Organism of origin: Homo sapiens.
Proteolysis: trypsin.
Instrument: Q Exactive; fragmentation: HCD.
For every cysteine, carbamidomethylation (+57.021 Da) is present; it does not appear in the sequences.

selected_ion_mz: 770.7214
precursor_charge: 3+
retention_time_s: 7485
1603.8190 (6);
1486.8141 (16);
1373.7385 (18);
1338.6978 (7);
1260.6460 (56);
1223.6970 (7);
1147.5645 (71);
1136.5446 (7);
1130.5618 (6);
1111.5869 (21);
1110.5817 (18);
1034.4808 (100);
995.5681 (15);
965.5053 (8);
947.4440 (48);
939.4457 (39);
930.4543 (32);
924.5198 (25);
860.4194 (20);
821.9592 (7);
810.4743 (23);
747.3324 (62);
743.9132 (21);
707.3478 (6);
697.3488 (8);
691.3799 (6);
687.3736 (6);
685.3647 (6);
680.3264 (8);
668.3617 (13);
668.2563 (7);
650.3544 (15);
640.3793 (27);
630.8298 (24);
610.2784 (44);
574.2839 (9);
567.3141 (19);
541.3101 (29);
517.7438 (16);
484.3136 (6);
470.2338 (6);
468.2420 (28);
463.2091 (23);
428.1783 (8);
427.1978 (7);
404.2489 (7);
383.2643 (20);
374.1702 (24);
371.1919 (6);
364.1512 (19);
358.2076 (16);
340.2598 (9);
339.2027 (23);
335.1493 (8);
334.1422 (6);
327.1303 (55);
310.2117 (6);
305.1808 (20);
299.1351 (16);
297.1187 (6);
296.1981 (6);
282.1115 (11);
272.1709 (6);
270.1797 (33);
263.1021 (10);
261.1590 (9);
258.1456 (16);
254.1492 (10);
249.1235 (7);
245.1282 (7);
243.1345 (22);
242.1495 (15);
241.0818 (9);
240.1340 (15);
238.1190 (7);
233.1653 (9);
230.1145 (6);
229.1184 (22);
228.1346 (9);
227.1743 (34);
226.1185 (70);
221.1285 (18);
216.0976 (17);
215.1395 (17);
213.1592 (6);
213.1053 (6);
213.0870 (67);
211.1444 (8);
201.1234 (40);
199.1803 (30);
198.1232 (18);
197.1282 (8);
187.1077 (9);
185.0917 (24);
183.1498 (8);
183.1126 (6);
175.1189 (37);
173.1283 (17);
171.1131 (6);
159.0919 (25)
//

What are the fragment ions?
175.1189 = y1 | 213.0870 = a2 | 240.1340 = internal TGV-H2O | 241.0818 = b2 | 258.1456 = internal TGV | 270.1797 = internal GVL | 327.1303 = internal PDN | 335.1493 = y2 | 340.2598 = internal LLL | 374.1702 = y5^2 | 383.2643 = internal GVLL | 428.1783 = internal PDNT | 463.2091 = y3 | 517.7438 = y8^2 | 574.2839 = y9^2 | 610.2784 = y4 | 630.8298 = y10^2 | 668.2563 = b6 | 687.3736 = y11^2 | 743.9132 = y12^2 | 747.3324 = y5 | 821.9592 = y14^2 | 860.4194 = y6 | 947.4440 = y7 | 1034.4808 = y8 | 1147.5645 = y9 | 1260.6460 = y10 | 1373.7385 = y11 | 1486.8141 = y12

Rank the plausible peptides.
[Gln->pyro-Glu]-QEPDNTGVLLLLSSIHFQCR
Probability: 0.99

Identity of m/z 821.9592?
m/z 821.9592 is assigned as y14^2, that is, the last 14 residues (GVLLLLSSIHFQCR), charge 2+.

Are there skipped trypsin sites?
None.

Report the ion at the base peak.
That's y8 at m/z 1034.4808, in other words the last 8 residues (SSIHFQCR), charge 1+.

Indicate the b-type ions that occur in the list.
b2 and b6.